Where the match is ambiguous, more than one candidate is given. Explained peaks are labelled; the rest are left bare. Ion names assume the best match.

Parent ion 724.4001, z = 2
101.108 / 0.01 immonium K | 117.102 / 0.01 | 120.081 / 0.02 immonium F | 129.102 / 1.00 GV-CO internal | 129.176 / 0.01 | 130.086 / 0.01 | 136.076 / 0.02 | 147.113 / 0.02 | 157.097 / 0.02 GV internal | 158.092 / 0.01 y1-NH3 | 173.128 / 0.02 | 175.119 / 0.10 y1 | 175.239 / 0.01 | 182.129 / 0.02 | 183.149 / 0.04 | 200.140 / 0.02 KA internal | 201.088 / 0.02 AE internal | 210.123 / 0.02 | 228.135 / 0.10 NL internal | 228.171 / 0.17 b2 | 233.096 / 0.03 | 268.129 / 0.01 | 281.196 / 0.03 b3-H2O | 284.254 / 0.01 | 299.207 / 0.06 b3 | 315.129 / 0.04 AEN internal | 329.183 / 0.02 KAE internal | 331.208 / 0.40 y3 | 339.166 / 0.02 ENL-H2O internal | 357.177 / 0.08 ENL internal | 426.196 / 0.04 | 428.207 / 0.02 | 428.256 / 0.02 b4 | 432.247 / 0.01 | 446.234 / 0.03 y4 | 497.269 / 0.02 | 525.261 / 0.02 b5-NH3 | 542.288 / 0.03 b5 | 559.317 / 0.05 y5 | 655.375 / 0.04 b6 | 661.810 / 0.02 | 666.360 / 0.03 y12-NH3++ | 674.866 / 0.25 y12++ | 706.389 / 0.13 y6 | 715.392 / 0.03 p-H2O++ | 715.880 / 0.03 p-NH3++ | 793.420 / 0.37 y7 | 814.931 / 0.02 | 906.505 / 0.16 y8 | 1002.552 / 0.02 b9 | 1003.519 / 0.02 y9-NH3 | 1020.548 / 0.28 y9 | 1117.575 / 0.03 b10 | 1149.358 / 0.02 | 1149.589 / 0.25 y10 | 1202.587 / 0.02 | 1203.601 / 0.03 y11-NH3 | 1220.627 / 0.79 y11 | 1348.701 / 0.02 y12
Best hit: VKAENLSFLDGVR, 99%
PTMs: none
Cleavages seen: 11 of 12
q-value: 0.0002
Source protein: Inosose dehydratase (iolE, B0MFL3)
Protein's organism: Anaerostipes caccae
Order not fixed by the main ion series: G11-V12

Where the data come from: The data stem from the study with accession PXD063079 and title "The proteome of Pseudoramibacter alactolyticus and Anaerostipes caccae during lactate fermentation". The study's record names Anaerostipes caccae and Pseudoramibacter alactolyticus. Mid-exponential cell pellets lysed by bead beating in deoxycholate/B-PER, TCA precipitation, reduction/alkylation, trypsin digestion, C18 tip cleanup; label-free nanoLC-MS/MS on Q Exactive, C18, positive mode, Top10 DDA. Proteolysis was carried out with trypsin. Instrument and fragmentation method: Q Exactive, HCD.